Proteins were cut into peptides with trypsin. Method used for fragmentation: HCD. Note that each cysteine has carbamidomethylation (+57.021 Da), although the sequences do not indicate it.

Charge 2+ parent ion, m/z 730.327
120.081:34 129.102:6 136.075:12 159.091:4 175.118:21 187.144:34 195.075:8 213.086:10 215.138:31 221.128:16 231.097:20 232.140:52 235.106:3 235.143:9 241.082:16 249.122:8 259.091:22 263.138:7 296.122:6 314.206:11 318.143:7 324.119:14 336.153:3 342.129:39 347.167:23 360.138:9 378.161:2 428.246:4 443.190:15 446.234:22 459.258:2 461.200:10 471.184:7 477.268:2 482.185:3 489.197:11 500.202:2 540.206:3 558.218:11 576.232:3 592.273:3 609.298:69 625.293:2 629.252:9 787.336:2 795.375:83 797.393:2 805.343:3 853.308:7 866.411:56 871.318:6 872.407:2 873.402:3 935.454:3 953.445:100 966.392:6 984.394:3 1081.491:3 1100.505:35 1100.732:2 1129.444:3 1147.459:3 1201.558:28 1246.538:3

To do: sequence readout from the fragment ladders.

The neutral mass calculated from the precursor m/z 730.327 and charge 2+ is 1458.639 Da.

y ions read from the C-terminal end; the starting point is water plus a proton (19.018):
y1 175.118: +156.100 = R
y2 232.140: +57.022 = G
y3 347.167: +115.027 = D
y4 446.234: +99.067 = V
y5 609.298: +163.064 = Y
y6 795.375: +186.077 = W
y7 866.411: +71.036 = A
y8 953.445: +87.034 = S
y9 1100.505: +147.060 = F
y10 1201.558: +101.053 = T
How far from the last y ion to MH+? 258.09 = perhaps E + E

b ladder, starting at 1.007 for a proton, read from the N-terminus:
b2 259.091: +258.084 = perhaps E + E
b3 360.138: +101.047 = T

Putting the steps together: [258.084]TFSAWYVDGR. This is not a full sequence.

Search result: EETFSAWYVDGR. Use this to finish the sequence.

258.084 = EE (calculated 258.085)
Total: 1458.642 Da calculated, 1458.639 Da from the precursor.

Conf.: very high
Annotated peaks: y8 (953.445), y6 (795.375), y5 (609.298), y7 (866.411), y2 (232.140), b3-18 (342.129), y9 (1100.505), imm. F (120.081), y10 (1201.558), y3 (347.167), b2 (259.091), y4 (446.234), y1 (175.118), a2 (231.097), b2-18 (241.082), int TF-28 (221.128), imm. Y (136.075), b4-18 (489.197), b3 (360.138), int YV-28 (235.143), int TF (249.122), int YV (263.138), int TFS-18 (318.143), imm. W (159.091), int FS (235.106), b5-18 (576.232), int TFS (336.153), y5-17 (592.273), int ETF (378.161)